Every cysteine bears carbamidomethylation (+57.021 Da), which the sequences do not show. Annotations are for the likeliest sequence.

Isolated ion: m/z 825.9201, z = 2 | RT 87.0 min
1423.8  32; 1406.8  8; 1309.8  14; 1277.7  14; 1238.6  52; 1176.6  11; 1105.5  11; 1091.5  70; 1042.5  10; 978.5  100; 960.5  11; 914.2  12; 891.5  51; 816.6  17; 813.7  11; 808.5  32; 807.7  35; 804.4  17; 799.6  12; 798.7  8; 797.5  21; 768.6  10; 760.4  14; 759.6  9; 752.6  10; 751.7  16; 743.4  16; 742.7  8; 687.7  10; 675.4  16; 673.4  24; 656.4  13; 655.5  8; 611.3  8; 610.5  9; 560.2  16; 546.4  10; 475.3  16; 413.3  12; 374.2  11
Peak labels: [(374.2, "y3"), (475.3, "y4"), (546.4, "y5"), (675.4, "y6"), (804.4, "y7"), (891.5, "y8"), (978.5, "y9"), (1091.5, "y10"), (1238.6, "y11"), (1309.8, "y12"), (1423.8, "y13"), (413.3, "b4"), (560.2, "b5"), (673.4, "b6"), (760.4, "b7"), (1105.5, "b10"), (1176.6, "b11"), (1277.7, "b12"), (960.5, "y9-H2O"), (1406.8, "y13-NH3"), (656.4, "b6-NH3"), (743.4, "b7-NH3"), (655.5, "b6-H2O or y12 2+")]
What it could be:
- NINAFLSSEEATNLK (99%)
Formula: C71H115N19O26; Monoisotopic mass: 1649.8261 Da; Cleavages seen: 11 of 14; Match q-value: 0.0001; Observed mass: 1649.826 Da; Residues whose order the peaks leave open: N1-I2, N13-K15

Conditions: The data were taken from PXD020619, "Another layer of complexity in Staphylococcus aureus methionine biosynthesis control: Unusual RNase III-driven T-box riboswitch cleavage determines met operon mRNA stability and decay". Source species: Staphylococcus aureus subsp. aureus str. Newman. Protease: trypsin. The experiment used CID for fragmentation. Fragments were measured at unit resolution, so match them within 0.5 m/z.